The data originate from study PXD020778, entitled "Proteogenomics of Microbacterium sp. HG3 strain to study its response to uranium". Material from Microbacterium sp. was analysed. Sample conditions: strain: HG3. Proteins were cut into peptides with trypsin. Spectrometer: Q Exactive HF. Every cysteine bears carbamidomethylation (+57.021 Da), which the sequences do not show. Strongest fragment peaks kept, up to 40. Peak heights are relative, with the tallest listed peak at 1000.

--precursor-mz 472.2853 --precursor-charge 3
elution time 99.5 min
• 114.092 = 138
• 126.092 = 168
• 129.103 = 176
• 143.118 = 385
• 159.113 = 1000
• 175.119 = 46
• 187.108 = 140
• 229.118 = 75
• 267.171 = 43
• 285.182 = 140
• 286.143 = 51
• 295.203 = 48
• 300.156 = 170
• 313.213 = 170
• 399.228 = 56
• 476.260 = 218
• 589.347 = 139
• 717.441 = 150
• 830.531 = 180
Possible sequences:
  SVLDAVLKLPGFR [very high]
Share of listed intensity explained: 62%
Ion assignments: 175.119 y1 | 476.260 y4 | 589.347 y5 | 717.441 y6 | 830.531 y7 | 187.108 b2 | 159.113 a2 | 229.118 internal LD | 300.156 internal LDA | 399.228 internal VLDA